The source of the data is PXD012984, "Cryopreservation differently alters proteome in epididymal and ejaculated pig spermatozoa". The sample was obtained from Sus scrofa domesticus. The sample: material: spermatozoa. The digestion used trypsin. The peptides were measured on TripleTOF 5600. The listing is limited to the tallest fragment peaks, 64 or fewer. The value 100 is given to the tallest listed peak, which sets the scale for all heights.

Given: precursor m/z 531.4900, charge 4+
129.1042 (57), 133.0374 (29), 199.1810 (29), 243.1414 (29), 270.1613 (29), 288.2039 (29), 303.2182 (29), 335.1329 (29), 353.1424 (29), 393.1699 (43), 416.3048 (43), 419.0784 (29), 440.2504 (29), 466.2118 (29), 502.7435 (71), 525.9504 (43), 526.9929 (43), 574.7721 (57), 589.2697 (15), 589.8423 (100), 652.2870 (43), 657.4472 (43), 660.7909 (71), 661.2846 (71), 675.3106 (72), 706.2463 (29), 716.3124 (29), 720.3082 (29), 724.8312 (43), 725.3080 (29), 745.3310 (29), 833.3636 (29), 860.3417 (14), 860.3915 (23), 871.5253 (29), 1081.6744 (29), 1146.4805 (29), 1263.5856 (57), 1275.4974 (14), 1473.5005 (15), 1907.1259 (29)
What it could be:
1. GKIDTC(cam)QGDSGGPLMC(cam)RDR | 90%
Formula: C82H139N29O31S3
Precursor mass error: -2.1 ppm
Cleavages seen: 5 of 18
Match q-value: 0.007
Marked peaks:
502.7435	y8++
526.9929	p-H2O++++
574.7721	y10++
652.2870	y12-NH3++
660.7909	y12++
675.3106	b6
716.3124	y13-NH3++
724.8312	y13++
833.3636	y6-NH3
860.3915	b8